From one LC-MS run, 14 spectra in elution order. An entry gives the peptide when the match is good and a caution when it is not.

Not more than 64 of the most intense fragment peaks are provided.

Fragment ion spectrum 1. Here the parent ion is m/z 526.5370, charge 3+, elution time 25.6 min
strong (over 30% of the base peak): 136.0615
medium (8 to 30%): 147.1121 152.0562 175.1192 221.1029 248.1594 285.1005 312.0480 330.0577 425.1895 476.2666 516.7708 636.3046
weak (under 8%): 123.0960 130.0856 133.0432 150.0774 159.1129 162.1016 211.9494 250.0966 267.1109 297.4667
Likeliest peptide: M[Oxidation]HSTGTGS[Phospho]SC[Carbamidomethyl]DLTK
Certainty: less likely
Close rivals: M[Oxidation]HS[Phospho]TGTGSSC[Carbamidomethyl]DLTK, less likely; M[Oxidation]HSTGTGSS[Phospho]C[Carbamidomethyl]DLTK, less likely; M[Oxidation]HSTGT[Phospho]GSSC[Carbamidomethyl]DLTK, less likely
Same sequence; the site is what is uncertain.
Measured neutral mass: 1576.589 Da
Assignments, assuming the first:
y1-NH3	130.0856
C(cam) immonium	133.0432
y1	147.1121
b2-CH4SO	221.1029
y2	248.1594
b2	285.1005
y8-H3PO4++	425.1895
y4	476.2666
y5	636.3046

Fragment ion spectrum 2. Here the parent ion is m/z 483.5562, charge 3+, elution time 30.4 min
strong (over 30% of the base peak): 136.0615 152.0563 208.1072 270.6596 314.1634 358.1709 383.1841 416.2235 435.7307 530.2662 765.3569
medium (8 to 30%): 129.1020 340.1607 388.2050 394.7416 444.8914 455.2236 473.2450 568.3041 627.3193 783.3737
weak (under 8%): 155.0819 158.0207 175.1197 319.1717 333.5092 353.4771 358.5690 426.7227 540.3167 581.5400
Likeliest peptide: GGKDPLSS[Phospho]PGGPGSR
Certainty: more likely than not
Close rivals: GGKDPLS[Phospho]SPGGPGSR, less likely
Same sequence; the site is what is uncertain.
Measured neutral mass: 1447.647 Da
Assignments, assuming the first:
y1	175.1197
y7++	314.1634
y3	319.1717
b4-H2O	340.1607
b4	358.1709
y4	416.2235
b5	455.2236
y5	473.2450
y6	530.2662
b6	568.3041
y7	627.3193
y9-H3PO4	783.3737

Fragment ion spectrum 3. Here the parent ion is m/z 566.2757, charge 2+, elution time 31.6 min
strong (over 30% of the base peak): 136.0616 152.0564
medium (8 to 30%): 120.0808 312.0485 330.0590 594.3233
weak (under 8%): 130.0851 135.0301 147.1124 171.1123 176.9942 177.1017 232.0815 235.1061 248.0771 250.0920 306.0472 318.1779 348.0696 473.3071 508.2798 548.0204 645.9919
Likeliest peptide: LGFSSS[Phospho]PTKK
Certainty: about even
Close rivals: LGFS[Phospho]SSPTKK, less likely; LGFSS[Phospho]SPTKK, less likely
Same sequence; the site is what is uncertain.
Measured neutral mass: 1130.537 Da
Assignments, assuming the first:
F immonium	120.0808
y1-NH3	130.0851
y1	147.1124
b2	171.1123
b3	318.1779
y4	473.3071

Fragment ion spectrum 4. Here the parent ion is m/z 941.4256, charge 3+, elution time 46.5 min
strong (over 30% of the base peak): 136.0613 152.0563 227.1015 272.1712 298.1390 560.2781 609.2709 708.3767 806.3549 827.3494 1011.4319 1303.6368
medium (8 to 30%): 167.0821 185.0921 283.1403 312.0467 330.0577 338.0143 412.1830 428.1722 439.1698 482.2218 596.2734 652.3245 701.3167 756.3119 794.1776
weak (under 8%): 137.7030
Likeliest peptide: APSQDQEAPSPEALPSPGQEPAAGAS[Phospho]PR
Certainty: highly likely
PTMs: phosphorylation on S26; Molecular formula: C115H181N34O47P; Mass error: -0.2 ppm; Measured neutral mass: 2821.255 Da
Assignments:
int. PS-H2O	167.0821
int. PS	185.0921
int. PE	227.1015
y2	272.1712
int. PGQ	283.1403
int. EAP	298.1390
int. PGQE	412.1830
y3	439.1698
int. PSPEA	482.2218
y12-H3PO4++	560.2781
y12++	609.2709
y14-H3PO4++	652.3245
y14++	701.3167
y8-H3PO4	708.3767
b7	756.3119
y8	806.3549
b8	827.3494
b10	1011.4319
y14-H3PO4	1303.6368

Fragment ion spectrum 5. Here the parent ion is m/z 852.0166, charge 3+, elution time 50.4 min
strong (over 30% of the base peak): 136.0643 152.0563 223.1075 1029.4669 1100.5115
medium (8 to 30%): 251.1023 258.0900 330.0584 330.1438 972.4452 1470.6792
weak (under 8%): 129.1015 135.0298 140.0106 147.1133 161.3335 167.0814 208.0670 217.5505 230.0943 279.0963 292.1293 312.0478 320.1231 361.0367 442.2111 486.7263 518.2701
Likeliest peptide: SYS[Phospho]PYDYQPC[Carbamidomethyl]LAGPNQDFHSK
Certainty: more likely than not
Close rivals: SYSPY[Phospho]DYQPC[Carbamidomethyl]LAGPNQDFHSK, less likely; SYSPYDY[Phospho]QPC[Carbamidomethyl]LAGPNQDFHSK, less likely
Same sequence; the site is what is uncertain.
Measured neutral mass: 2553.028 Da
Assignments, assuming the first:
y1-H2O	129.1015
y1	147.1133
a2	223.1075
int. PC[Carbamidomethyl]-CO	230.0943
b2	251.1023
int. PC[Carbamidomethyl]	258.0900
int. YD	279.0963
int. YQ	292.1293
b3-H3PO4	320.1231
int. PC[Carbamidomethyl]LA	442.2111
y8++	486.7263
y4	518.2701
y8	972.4452
y9	1029.4669
y10	1100.5115
y13	1470.6792

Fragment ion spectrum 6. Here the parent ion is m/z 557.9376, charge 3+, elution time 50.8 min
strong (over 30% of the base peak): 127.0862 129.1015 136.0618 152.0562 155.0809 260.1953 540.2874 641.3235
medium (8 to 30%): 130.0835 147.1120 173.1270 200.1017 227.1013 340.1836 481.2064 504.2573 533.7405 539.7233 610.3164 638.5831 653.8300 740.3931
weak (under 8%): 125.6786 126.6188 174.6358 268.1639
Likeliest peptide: GPLSS[Phospho]APEIVHEDLK
Certainty: more likely than not
Close rivals: GPLS[Phospho]SAPEIVHEDLK, less likely
Same sequence; the site is what is uncertain.
Measured neutral mass: 1670.791 Da
Assignments, assuming the first:
a2	127.0862
y1-H2O	129.1015
y1-NH3	130.0835
y1	147.1120
b2	155.0809
int. PE	227.1013
y2	260.1953
b3	268.1639
int. PEI	340.1836
y9++	540.2874
y11-H3PO4++	610.3164
y5	641.3235
y12-H3PO4++	653.8300
y6	740.3931

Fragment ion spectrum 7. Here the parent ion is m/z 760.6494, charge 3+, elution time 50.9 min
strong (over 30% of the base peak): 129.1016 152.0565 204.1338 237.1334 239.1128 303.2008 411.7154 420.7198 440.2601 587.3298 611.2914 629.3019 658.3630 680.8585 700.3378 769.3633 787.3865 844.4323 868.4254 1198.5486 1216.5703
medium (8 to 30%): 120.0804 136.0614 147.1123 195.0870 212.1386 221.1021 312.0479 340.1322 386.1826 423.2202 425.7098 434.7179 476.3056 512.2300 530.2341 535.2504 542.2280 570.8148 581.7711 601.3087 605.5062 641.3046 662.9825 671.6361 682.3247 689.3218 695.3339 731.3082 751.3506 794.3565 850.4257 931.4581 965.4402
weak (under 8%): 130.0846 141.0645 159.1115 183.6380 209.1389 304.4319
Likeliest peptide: HTFSGVAS[Phospho]VES[Phospho]SSGEAFHVGK
Certainty: about even
Close rivals: HTFSGVAS[Phospho]VESS[Phospho]SGEAFHVGK, about even
Same sequence; the site is what is uncertain.
Measured neutral mass: 2278.926 Da
Assignments, assuming the first:
F immonium	120.0804
y1-H2O	129.1016
y1-NH3	130.0846
y1	147.1123
y2	204.1338
int. HV-CO	209.1389
b2-H2O	221.1021
int. HV	237.1334
b2	239.1128
y3	303.2008
b3	386.1826
b9-H3PO4++	434.7179
y4	440.2601
b5	530.2341
y5	587.3298
a6	601.3087
b6-H2O	611.2914
b6	629.3019
y6	658.3630
b7-H2O	682.3247
b7	700.3378
b8-H3PO4	769.3633
y8	844.4323
b9-H3PO4	868.4254
y9	931.4581

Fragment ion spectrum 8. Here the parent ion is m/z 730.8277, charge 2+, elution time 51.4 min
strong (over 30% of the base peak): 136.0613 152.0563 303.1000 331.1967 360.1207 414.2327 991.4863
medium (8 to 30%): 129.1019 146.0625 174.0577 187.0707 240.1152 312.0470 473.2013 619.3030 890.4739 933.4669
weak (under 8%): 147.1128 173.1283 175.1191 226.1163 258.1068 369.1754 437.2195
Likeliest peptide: [Acetyl]-MEGISNFKT[Phospho]PSK
Certainty: highly likely
PTMs: acetylation on the N-terminus and phosphorylation on T9; Molecular formula: C60H98N15O23PS; Mass error: -0.7 ppm; Measured neutral mass: 1459.641 Da
Assignments:
y1-H2O	129.1019
a1	146.0625
y1	147.1128
b1	174.0577
int. EG	187.0707
b2	303.1000
y3	331.1967
b3	360.1207
y4-H3PO4	414.2327
b4	473.2013
y8-H3PO4	890.4739

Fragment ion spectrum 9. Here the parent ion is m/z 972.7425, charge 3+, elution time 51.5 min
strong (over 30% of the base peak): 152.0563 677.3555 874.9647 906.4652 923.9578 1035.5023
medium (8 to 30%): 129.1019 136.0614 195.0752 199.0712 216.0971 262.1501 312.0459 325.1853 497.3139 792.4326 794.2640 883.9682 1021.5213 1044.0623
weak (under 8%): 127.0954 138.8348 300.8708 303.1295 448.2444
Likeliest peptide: no confident match
Measured neutral mass: 2915.206 Da

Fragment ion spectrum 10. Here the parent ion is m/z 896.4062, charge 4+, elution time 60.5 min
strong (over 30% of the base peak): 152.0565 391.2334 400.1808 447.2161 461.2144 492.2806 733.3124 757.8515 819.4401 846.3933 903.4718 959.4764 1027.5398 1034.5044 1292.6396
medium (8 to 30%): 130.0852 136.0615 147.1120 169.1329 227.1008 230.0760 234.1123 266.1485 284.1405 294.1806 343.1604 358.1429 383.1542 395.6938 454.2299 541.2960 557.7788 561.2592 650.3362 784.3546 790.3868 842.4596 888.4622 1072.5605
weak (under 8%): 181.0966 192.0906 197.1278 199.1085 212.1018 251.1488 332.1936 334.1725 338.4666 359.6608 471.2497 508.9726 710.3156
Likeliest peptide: MPEANQLHLPNLNSQVDS[Phospho]PSSEKS[Phospho]PVMTPFK
Certainty: more likely than not
Close rivals: MPEANQLHLPNLNS[Phospho]QVDSPSSEKS[Phospho]PVMTPFK, less likely
Same sequence; the site is what is uncertain.
Measured neutral mass: 3581.596 Da
Assignments, assuming the first:
y1-NH3	130.0852
y1	147.1120
y2	294.1806
int. QVD	343.1604
b3	358.1429
y3	391.2334
b8++	461.2144
y4	492.2806
y13++	757.8515
b7	784.3546
y7	819.4401
y8-H3PO4	888.4622
b9	1034.5044

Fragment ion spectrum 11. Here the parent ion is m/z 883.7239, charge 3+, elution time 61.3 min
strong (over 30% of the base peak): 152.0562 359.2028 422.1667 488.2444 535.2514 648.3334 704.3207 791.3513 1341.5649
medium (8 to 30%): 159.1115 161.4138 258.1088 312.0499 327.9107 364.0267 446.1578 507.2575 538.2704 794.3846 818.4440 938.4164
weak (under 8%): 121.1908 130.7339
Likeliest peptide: S[Phospho]SDPALIGLSTSVSDSNFSSEEPSR
Certainty: less likely
Close rivals: SS[Phospho]DPALIGLSTSVSDSNFSSEEPSR, less likely; SSDPALIGLS[Phospho]TSVSDSNFSSEEPSR, less likely; SSDPALIGLSTS[Phospho]VSDSNFSSEEPSR, less likely
Same sequence; the site is what is uncertain.
Measured neutral mass: 2648.150 Da
Assignments, assuming the first:
y3	359.2028
y4	488.2444
y6	704.3207
y7	791.3513
y8	938.4164
y12	1341.5649

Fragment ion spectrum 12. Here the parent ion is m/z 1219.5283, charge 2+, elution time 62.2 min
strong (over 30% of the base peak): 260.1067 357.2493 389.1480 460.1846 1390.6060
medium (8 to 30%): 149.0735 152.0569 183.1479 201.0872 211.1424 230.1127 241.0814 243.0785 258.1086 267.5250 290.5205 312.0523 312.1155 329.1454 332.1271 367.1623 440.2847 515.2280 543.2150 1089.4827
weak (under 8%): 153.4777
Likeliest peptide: MQEAMTQEVSDVFSDTTT[Phospho]PIK
Certainty: highly likely
PTMs: phosphorylation on T18; Molecular formula: C99H161N24O41PS2; Mass error: -0.4 ppm; Measured neutral mass: 2437.042 Da
Assignments:
int. PI-CO	183.1479
int. EA	201.0872
int. PI	211.1424
int. TQ	230.1127
b2-NH3	243.0785
int. QE	258.1086
b2	260.1067
int. QEA	329.1454
int. EAM	332.1271
y3	357.2493
b3	389.1480
y4-H3PO4	440.2847
b4	460.1846
y9	1089.4827
y12	1390.6060

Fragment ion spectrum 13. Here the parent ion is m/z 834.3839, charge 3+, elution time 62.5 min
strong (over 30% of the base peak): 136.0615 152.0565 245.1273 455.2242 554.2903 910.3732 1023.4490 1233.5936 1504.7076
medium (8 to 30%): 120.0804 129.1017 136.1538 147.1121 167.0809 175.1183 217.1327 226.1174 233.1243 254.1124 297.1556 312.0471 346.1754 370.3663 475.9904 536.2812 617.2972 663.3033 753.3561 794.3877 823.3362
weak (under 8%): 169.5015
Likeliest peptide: GVSASAVPFT[Phospho]PSSPLLSC[Carbamidomethyl]SQEGSR
Certainty: about even
Close rivals: GVS[Phospho]ASAVPFTPSSPLLSC[Carbamidomethyl]SQEGSR, less likely; GVSAS[Phospho]AVPFTPSSPLLSC[Carbamidomethyl]SQEGSR, less likely; GVSASAVPFTPSS[Phospho]PLLSC[Carbamidomethyl]SQEGSR, less likely
Same sequence; the site is what is uncertain.
Measured neutral mass: 2500.130 Da
Assignments, assuming the first:
F immonium	120.0804
a2	129.1017
y1	175.1183
b3-H2O	226.1174
y2-NH3	245.1273
b4-H2O	297.1556
b6-H2O	455.2242
b7-H2O	554.2903
y11++	617.2972
y6	663.3033
y15-H3PO4++	794.3877
y7	823.3362
y8	910.3732
y9	1023.4490
y11	1233.5936
y14	1504.7076

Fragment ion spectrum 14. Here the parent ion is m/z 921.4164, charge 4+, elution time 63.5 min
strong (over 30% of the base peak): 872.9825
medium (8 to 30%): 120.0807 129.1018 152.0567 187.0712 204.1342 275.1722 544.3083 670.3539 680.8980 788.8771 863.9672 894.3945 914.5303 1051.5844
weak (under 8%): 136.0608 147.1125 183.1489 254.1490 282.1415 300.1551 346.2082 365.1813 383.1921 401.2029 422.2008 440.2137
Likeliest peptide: EGITGPPADSSKPIGPDDAIDALSSDFTC[Carbamidomethyl]GS[Phospho]PTAAGK
Certainty: highly likely
PTMs: carbamidomethylation on C29 and phosphorylation on S31; Molecular formula: C152H241N40O62PS; Mass error: -0.8 ppm; Measured neutral mass: 3681.636 Da
Assignments:
F immonium	120.0807
y1-H2O	129.1018
y1	147.1125
b2	187.0712
y2	204.1342
y3	275.1722
b3-H2O	282.1415
b3	300.1551
y4	346.2082
b4-H2O	383.1921
b4	401.2029
b5-H2O	440.2137
y6	544.3083
y8-H3PO4	670.3539

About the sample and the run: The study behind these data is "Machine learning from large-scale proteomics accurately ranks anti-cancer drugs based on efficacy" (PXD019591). In terms of species, the sample is from Homo sapiens. Sample conditions: material: cancer cell line. Digestion enzyme: trypsin. The instrument used was Q Exactive Plus.